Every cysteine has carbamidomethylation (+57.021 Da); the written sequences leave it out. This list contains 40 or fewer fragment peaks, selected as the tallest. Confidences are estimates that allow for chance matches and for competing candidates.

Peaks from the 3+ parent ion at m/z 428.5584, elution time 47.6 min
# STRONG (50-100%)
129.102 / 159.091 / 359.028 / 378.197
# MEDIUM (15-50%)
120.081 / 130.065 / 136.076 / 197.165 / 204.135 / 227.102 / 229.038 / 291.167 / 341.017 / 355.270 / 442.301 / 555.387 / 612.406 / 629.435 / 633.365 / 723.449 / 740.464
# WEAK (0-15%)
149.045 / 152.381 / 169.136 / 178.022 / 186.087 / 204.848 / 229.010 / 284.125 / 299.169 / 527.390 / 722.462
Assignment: KLIYDSWSSGK
Conf.: firm, 99%
Molecular formula: C59H90N14O18 | Monoisotopic mass: 1282.6558 Da | Precursor error: -1.9 ppm | Cleavages seen: 5 of 10 | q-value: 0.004
Peak identities:
129.10: y(1)-H2O
136.08: immonium Y
159.09: immonium W
169.14: b(3)-H2O^2+
204.14: y(2)
291.17: y(3)
355.27: b(3)
378.20: y(4)
633.37: b(5)

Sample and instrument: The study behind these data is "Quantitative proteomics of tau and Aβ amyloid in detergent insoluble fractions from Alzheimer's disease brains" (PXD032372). The sample was sourced from Homo sapiens. The sample: material: frontal cortex; clinical group: Alzheimer's disease. Digest: Lys-N. Fragmentation by HCD; spectra measured on Orbitrap Eclipse.